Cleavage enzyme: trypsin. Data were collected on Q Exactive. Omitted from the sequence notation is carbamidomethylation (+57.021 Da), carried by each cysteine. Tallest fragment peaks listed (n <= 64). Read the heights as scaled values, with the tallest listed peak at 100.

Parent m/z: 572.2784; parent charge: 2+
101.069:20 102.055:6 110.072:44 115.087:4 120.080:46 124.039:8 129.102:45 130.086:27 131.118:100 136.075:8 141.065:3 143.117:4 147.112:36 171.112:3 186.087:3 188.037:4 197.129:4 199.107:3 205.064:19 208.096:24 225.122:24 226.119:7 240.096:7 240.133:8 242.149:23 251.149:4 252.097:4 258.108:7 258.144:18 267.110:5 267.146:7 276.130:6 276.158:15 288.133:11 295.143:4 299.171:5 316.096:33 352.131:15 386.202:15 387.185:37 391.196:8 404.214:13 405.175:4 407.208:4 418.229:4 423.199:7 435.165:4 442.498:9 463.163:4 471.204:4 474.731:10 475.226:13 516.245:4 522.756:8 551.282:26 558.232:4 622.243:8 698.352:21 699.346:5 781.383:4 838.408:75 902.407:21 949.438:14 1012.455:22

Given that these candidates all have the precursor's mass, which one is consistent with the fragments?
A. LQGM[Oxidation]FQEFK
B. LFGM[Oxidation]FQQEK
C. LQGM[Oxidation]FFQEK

Choose C, LQGM[Oxidation]FFQEK.

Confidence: very strong, 99%
Assigned peaks:
* 147.112 = y1
* 276.158 = y2
* 404.214 = y3
* 551.282 = y4
* 698.352 = y5
* 423.199 = y6^2
* 902.407 = y7
* 242.149 = b2
* 299.171 = b3
* 129.102 = y1-H2O
* 130.086 = y1-NH3
* 258.144 = y2-H2O
* 386.202 = y3-H2O
* 387.185 = y3-NH3
* 781.383 = y6-CH4SO
* 391.196 = y6-CH4SO^2
* 838.408 = y7-CH4SO
* 1012.455 = y8-H2O
* 225.122 = b2-NH3
* 352.131 = int(GM[Oxidation]F)
* 405.175 = int(FQE)
* 101.069 = Q immonium
* 102.055 = E immonium
* 120.080 = F immonium